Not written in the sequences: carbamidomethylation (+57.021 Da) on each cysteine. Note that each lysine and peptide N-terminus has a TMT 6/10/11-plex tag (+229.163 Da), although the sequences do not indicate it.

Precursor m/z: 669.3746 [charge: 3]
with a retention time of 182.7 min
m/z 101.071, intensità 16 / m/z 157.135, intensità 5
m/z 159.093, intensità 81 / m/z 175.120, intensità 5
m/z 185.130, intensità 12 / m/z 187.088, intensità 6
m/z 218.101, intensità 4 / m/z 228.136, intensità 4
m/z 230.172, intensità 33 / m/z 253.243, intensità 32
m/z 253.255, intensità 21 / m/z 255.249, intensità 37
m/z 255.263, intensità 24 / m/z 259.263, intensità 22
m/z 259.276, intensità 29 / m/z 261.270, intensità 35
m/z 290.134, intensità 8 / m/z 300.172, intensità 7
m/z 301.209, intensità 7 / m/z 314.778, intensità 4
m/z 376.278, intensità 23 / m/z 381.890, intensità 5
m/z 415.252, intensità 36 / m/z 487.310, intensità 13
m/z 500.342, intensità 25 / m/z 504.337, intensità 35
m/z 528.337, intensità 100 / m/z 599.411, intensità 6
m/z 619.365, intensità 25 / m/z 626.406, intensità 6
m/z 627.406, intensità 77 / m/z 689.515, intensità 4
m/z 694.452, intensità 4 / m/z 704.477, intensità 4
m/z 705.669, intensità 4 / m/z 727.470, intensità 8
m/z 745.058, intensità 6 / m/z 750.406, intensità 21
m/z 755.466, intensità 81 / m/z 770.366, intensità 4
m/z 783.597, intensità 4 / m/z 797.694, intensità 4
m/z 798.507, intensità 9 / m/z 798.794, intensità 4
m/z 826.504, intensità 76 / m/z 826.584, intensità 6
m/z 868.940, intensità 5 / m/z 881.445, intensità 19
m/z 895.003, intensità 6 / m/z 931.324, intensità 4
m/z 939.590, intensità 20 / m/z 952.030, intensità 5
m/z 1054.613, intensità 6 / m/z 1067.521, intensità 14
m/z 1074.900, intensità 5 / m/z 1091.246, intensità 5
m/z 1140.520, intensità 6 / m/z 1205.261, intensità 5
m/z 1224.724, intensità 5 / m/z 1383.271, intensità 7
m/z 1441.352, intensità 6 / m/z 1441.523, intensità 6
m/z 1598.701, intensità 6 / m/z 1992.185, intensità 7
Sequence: ANIVQALWMMDQK
Confidence: 0.99
Also possible: none found
Precursor mass error: +6.2 ppm; Cleavages seen: 12 of 12; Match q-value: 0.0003; Observed mass: 2005.102 Da
Peak identities: Imm-Q (101.07) | internal-AL-CO (157.14) | Imm-W (159.09) | internal-AL (185.13) | internal-NI (228.14) | cleaved tag (230.17) | internal-LW (300.17) | b1 (301.21) | y1 (376.28) | b2 (415.25) | y2-NH3 (487.31) | a3 (500.34) | y2 (504.34) | b3 (528.34) | a4 (599.41) | y3 (619.37) | b4 (627.41) | a5 (727.47) | y4 (750.41) | b5 (755.47) | a6 (798.51) | b6 (826.50) | y5 (881.45) | b7 (939.59) | y6 (1067.52)

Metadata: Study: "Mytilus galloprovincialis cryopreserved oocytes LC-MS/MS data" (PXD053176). The sample under study is from Mytilus galloprovincialis. Recorded for this sample: material: oocytes; multiplexed conditions: seawater control, DMSO 1.5 M, ethylene glycol 1.5 M, each cryoprotectant with flash freezing or monitored slow freezing; fraction: 8. Proteolytic enzyme: trypsin. MS instrument: LTQ Orbitrap Elite.